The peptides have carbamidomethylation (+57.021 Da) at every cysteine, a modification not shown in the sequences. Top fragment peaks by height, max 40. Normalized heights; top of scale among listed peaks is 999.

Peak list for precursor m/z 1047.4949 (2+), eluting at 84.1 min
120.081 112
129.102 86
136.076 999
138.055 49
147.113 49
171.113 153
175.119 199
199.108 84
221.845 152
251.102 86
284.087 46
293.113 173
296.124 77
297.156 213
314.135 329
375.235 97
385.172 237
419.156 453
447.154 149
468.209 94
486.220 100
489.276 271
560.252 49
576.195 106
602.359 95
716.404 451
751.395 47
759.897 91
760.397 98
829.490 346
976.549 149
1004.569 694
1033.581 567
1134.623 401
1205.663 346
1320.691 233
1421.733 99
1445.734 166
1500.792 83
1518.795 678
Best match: [Gln->pyro-Glu]-QGDYEPTDATGFININSLR (prob. 99%)
Modified residues: cyclisation to pyroglutamate on the N-terminus
Elemental formula: C91H136N24O33
Source protein: Argininosuccinate synthase (ASS1, P00966)
Species: Homo sapiens
Observed mass: 2092.975 Da
Order not fixed by the main ion series: Q1-D3, S17-L18
Fragment ions: 120.081 is imm(F), 136.076 is imm(Y), 171.113 is int(PT-CO), 175.119 is y1, 199.108 is int(PT), 284.087 is b3, 293.113 is int(YE), 296.124 is int(PTD-H2O), 314.135 is int(PTD), 375.235 is y3, 385.172 is int(PTDA), 419.156 is a4, 447.154 is b4, 486.220 is int(PTDAT), 489.276 is y4, 576.195 is b5, 602.359 is y5, 716.404 is y6, 751.395 is y14-NH3^2, 759.897 is y14^2, 760.397 is y14^2 13C, 829.490 is y7, 976.549 is y8, 1033.581 is y9, 1134.623 is y10, 1205.663 is y11, 1320.691 is y12, 1421.733 is y13, 1500.792 is y14-H2O, 1518.795 is y14

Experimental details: Taxon: Homo sapiens. Sample conditions: material: liver tissue; method: LC-MS/MS, Q Exactive HF. The fragmentation method was HCD.